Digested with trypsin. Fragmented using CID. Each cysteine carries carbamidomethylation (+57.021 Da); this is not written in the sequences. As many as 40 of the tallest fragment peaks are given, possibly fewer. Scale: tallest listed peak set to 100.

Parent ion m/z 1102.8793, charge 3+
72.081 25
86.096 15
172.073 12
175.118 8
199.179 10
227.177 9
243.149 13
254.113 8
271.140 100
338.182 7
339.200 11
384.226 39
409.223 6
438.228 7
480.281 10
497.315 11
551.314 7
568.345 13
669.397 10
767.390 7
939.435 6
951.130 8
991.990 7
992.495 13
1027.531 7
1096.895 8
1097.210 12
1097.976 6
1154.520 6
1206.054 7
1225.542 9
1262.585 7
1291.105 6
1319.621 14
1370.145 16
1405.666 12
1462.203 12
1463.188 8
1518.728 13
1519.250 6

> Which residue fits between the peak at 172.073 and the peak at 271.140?
The difference is 99.067, which corresponds to valine (V), residue mass 99.068.

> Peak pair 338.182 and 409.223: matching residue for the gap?
For a gap of 71.041, the match is alanine (A), with residue mass 71.037.

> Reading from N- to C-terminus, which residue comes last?
That is arginine (R).

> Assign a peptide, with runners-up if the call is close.
NGVILATGGLGQVYDHTTNAVANTGDGVAMAYR (almost certain)

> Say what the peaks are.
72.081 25 imm. V
86.096 15 imm. L/I
172.073 12 b2
175.118 8 y1
199.179 10 internal IL-CO
227.177 9 internal IL
243.149 13 a3
254.113 8 b3-NH3
271.140 100 b3
338.182 7 y2
339.200 11 unknown
384.226 39 b4
409.223 6 y3
438.228 7 unknown
480.281 10 b5-NH3
497.315 11 b5
551.314 7 b6-NH3
568.345 13 b6
669.397 10 b7
767.390 7 y7
939.435 6 y9
951.130 8 unknown
991.990 7 b20 2+
992.495 13 b20 2+ 13C
1027.531 7 unknown
1096.895 8 precursor-H2O 3+
1097.210 12 precursor-NH3 3+
1097.976 6 unknown
1154.520 6 y11
1206.054 7 y23 2+
1225.542 9 y12
1262.585 7 y24 2+
1291.105 6 y25 2+
1319.621 14 y26 2+
1370.145 16 y27 2+
1405.666 12 y28 2+
1462.203 12 y29 2+
1463.188 8 unknown
1518.728 13 y30 2+
1519.250 6 unknown

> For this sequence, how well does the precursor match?
Theoretical m/z 1102.8772; mass error +1.9 ppm.

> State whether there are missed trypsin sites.
The peptide contains none.

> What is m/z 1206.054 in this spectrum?
m/z 1206.054 = y23 2+; the last 23 residues (GQVYDHTTNAVANTGDGVAMAYR), charge 2+.

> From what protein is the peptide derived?
succinate dehydrogenase (sdhA, I3R8D5), residues 189 to 221.